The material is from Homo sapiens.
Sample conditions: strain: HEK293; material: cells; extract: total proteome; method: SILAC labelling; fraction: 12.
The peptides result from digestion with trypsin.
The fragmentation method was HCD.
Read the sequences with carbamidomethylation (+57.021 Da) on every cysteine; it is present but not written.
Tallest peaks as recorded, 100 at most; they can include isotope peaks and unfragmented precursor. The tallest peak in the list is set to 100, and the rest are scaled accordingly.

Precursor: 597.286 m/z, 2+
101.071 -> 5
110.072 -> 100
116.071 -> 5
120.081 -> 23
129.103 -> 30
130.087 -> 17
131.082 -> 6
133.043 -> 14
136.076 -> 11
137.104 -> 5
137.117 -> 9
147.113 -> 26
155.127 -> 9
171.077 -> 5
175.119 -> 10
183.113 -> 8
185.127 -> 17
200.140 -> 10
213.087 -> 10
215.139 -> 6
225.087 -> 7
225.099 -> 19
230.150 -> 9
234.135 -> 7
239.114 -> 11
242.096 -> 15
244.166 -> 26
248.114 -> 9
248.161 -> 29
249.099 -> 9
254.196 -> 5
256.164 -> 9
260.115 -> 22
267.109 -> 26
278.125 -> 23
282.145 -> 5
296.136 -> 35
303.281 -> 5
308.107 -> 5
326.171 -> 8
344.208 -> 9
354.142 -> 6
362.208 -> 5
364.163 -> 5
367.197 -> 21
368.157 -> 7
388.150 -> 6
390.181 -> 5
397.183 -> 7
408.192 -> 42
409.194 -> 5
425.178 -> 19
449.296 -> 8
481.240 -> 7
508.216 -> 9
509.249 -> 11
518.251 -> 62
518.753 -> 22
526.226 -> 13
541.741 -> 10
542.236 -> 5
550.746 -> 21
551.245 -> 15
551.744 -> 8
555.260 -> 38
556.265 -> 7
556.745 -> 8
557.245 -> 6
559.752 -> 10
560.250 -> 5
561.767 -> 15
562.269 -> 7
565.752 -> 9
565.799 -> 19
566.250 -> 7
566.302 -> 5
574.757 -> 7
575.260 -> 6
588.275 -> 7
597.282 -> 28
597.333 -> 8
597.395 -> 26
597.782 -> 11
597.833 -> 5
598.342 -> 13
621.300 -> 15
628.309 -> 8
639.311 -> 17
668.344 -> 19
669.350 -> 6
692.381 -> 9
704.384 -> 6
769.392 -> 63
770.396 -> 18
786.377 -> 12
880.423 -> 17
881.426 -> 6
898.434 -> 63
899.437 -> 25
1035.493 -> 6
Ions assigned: 147.113 [y1] | 248.161 [y2] | 408.192 [y3] | 555.260 [y4] | 668.344 [y5] | 769.392 [y6] | 898.434 [y7] | 1035.493 [y8] | 518.251 [y8^2+] | 561.767 [y9^2+] | 296.136 [b3] | 425.178 [b4] | 526.226 [b5] | 639.311 [b6] | 786.377 [b7] | 129.103 [y1-18] | 130.087 [y1-17] | 230.150 [y2-18] | 390.181 [y3-18] | 880.423 [y7-18] | 509.249 [y8-18^2+] | 278.125 [b3-18] | 508.216 [b5-18] | 621.300 [b6-18] | 131.082 [a2] | 397.183 [a4] | 588.275 [prec-18^2+] | 597.282 [prec^2+] | 215.139 [internal TL] | 225.099 [internal SH] | 239.114 [internal HE-28] | 249.099 [internal HE-18] | 267.109 [internal HE] | 308.107 [internal FC] | 354.142 [internal SHE] | 362.208 [internal TLF] | 368.157 [internal HET] | 481.240 [internal HETL] | 110.072 [immonium H] | 120.081 [immonium F] | 133.043 [immonium C(cam)] | 409.194 [y3 iso1] | 518.753 [y8^2+ iso1] | 556.265 [y4 iso1] | 562.269 [y9^2+ iso1] | 597.782 [prec^2+ iso1] | 669.350 [y5 iso1] | 770.396 [y6 iso1] | 881.426 [y7-18 iso1] | 899.437 [y7 iso1]
What it could be: {"ASHETLFCTK": "99%"}
Calculated mass: 1192.5547 Da | Explained intensity: 67% | Protein match: Centromere protein O (CENPO, Q9BU64) | Residues: 269-278 | Residues the ladder does not order: none